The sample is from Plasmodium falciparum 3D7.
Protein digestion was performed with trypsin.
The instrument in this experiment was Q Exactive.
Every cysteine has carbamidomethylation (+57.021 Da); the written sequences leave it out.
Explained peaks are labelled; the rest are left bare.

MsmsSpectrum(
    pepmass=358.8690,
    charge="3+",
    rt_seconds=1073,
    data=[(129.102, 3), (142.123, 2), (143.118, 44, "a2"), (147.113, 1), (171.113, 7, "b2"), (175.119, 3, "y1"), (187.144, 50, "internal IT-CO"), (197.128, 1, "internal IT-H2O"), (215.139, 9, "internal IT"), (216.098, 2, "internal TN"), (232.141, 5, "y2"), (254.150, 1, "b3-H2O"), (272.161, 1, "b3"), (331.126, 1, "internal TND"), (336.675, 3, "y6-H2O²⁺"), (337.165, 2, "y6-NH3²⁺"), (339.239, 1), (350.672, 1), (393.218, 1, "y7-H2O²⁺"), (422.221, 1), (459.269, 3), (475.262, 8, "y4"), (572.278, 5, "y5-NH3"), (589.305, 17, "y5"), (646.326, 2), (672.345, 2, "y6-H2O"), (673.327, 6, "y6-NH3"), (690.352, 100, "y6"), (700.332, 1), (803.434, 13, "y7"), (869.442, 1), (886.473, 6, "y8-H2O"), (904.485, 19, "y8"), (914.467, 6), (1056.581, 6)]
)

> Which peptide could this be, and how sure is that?
  GITITNDKGR, probability 99%

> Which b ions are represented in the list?
b2 and b3.